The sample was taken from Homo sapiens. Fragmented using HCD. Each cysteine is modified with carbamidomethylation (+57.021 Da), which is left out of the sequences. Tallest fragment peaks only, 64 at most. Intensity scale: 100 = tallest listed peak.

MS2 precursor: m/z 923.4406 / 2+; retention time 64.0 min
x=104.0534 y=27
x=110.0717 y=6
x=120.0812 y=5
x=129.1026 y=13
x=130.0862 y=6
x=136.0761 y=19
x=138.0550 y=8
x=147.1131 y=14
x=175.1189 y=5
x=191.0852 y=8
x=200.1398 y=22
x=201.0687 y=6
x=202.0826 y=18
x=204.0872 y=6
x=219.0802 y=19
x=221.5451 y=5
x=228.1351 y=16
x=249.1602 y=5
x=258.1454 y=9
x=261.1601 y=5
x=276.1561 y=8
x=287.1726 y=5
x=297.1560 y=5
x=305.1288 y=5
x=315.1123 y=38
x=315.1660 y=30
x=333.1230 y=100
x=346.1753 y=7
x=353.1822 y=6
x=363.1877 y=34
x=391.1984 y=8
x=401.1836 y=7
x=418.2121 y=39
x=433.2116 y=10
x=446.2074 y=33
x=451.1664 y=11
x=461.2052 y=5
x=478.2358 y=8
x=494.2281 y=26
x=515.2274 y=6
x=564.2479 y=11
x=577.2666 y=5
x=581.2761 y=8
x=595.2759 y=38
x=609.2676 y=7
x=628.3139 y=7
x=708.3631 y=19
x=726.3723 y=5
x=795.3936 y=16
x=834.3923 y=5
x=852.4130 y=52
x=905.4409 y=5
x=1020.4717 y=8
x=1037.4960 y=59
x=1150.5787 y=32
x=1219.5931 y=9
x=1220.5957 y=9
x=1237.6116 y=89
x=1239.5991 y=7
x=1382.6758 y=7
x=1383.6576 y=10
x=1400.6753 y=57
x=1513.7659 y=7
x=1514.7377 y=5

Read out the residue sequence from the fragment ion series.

The precursor at m/z 923.4406 with charge 2+ has a neutral mass of 1844.867 Da.

y ions, from the C-terminus, starting at water plus a proton (19.018):
y1 147.1131: +128.0953 = K
y2 276.1561: +129.0430 = E
y3 363.1877: +87.0316 = S
y4 494.2281: +131.0404 = M
y5 595.2759: +101.0478 = T
y6 708.3631: +113.0872 = L/I
y7 795.3936: +87.0305 = S
y8 852.4130: +57.0194 = G
y10 1037.4960: +185.0830 = a gap that may be A + N, or G + Q (this step gives no order)
y11 1150.5787: +113.0827 = L/I
y12 1237.6116: +87.0329 = S
y13 1400.6753: +163.0637 = Y
y14 1513.7659: +113.0906 = L/I
Step from the last y ion to MH+: 332.11 = an unread stretch

We read the b series from the N-terminus, starting from a proton (1.007):
b2 219.0802: +218.0729 = a gap that may be A + M(+15.99), or M + S (this step gives no order)
b3 333.1230: +114.0428 = N
b4 446.2074: +113.0844 = L/I
b5 609.2676: +163.0602 = Y

The steps fix <gap 218.0729>NLYSL<gap 185.0830>GSLTMSEK, where a mass stands for residues that they leave open. Any L could be I.

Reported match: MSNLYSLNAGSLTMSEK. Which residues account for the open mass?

Gap 218.0729 -> MS (218.073)
Gap 185.0830 -> NA (185.080)
Its calculated mass is 1844.865 Da, and the precursor gives 1844.867.

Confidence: 99%
Peak labels: {"immonium M": 104.0534, "y1-H2O+": 129.1026, "y1-NH3+": 130.0862, "immonium Y": 136.0761, "y1+": 147.1131, "a2+": 191.0852, "internal NL-CO": 200.1398, "b2-H2O+": 201.0687, "internal SN": 202.0826, "b2+": 219.0802, "internal NL": 228.1351, "y2-H2O+": 258.1454, "y2+": 276.1561, "internal SNL-H2O": 297.1560, "a3+": 305.1288, "b3-H2O+": 315.1123, "internal SNL": 315.1660, "b3+": 333.1230, "y3+": 363.1877, "internal NLY": 391.1984, "a4+": 418.2121, "internal SLTM": 433.2116, "b4+": 446.2074, "y4+": 494.2281, "y5-H2O+": 577.2666, "a5+": 581.2761, "y5+": 595.2759, "b5+": 609.2676, "y6+": 708.3631, "y7+": 795.3936, "y8+": 852.4130, "y9-H2O+": 905.4409, "y10-NH3+": 1020.4717, "y10+": 1037.4960, "y11+": 1150.5787, "y12-H2O+": 1219.5931, "y12-NH3+": 1220.5957, "y12+": 1237.6116, "y13-H2O+": 1382.6758, "y13-NH3+": 1383.6576, "y13+": 1400.6753, "y14+": 1513.7659}